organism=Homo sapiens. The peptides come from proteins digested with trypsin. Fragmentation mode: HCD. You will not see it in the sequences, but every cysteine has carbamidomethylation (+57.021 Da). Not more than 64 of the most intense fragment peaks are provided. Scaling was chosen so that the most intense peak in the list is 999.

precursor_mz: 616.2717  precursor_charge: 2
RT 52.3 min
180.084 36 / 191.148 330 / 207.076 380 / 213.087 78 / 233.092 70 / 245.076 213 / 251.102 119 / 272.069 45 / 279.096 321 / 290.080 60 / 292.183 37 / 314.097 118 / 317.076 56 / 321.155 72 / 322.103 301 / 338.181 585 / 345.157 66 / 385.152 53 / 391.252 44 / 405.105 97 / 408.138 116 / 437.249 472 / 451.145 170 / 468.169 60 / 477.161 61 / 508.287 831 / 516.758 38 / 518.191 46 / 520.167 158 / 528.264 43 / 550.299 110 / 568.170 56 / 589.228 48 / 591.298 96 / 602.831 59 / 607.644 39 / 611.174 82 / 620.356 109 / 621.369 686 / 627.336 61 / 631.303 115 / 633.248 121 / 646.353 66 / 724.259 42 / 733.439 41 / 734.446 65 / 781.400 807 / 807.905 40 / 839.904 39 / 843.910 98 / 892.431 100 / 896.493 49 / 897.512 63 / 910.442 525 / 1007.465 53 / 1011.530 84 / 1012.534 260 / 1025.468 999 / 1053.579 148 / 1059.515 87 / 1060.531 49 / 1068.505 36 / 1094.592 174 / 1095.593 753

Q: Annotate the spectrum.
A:
y2+	338.181
y3+	437.249
y4+	508.287
y5+	621.369
y6+	781.400
y7+	910.442
y8+	1025.468
b1+	207.076
b2+	322.103
b3+	451.145
b4+	611.174
b5+	724.259
y2-NH3+	321.155
y7-H2O+	892.431
y8-H2O+	1007.465
internal-DE	245.076
internal-EC-H2O	272.069
internal-EC	290.080
internal-CLA	345.157
internal-DEC	405.105
internal-DECL	518.191

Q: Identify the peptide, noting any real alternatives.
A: [Carbamyl]-YDECLAVYR
Confidence: 0.99